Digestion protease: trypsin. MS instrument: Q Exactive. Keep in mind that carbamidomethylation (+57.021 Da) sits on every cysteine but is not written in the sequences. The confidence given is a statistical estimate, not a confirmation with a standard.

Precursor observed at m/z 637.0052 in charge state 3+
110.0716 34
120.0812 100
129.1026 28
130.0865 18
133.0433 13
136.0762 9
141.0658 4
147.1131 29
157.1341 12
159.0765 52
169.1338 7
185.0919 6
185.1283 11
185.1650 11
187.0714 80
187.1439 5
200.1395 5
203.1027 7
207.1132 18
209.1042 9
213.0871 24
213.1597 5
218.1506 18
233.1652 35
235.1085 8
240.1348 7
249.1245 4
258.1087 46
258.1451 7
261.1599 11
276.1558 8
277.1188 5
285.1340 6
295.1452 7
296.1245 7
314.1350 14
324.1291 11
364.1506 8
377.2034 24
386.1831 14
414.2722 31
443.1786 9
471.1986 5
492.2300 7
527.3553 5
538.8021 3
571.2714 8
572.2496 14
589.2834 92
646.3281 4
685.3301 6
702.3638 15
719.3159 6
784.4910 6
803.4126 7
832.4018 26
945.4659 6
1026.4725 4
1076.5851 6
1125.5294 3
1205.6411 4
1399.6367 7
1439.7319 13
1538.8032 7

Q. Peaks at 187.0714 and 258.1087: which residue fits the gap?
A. Subtraction gives 71.0373, which matches the residue mass of alanine (A) (71.0371).

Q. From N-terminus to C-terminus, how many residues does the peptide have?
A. The peptide is 17 residues long.

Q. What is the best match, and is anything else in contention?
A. DAALVSFEYEKELPVAK
Confidence: very high, 99%

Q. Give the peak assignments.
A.
- y1, 147.11
- y2, 218.15
- y4, 414.27
- y5, 527.36
- y7, 784.49
- y9, 1076.59
- y9^2+, 538.80
- y10, 1205.64
- y12, 1439.73
- y13, 1538.80
- b2, 187.07
- b3, 258.11
- y1-H2O, 129.10
- y1-NH3, 130.09
- y2-H2O, 200.14
- a2, 159.08
- int. AL-CO, 157.13
- int. AL, 185.13
- int. LV-CO, 185.17
- int. SF-CO, 207.11
- int. LV, 213.16
- int. SF, 235.11
- int. EK-H2O, 240.13
- int. FE-CO, 249.12
- int. EK, 258.15
- int. FE, 277.12
- int. SFE, 364.15
- Imm-F, 120.08
- Imm-Y, 136.08
Further peaks fit a co-eluting peptide: LFTFHADICTLPDTEK, charge 3, m/z 636.65; its peaks: b2 261.16, y2 276.16, y3 377.20, y4 492.23, y5 589.28, y6 702.36, y7 803.41, b7 832.40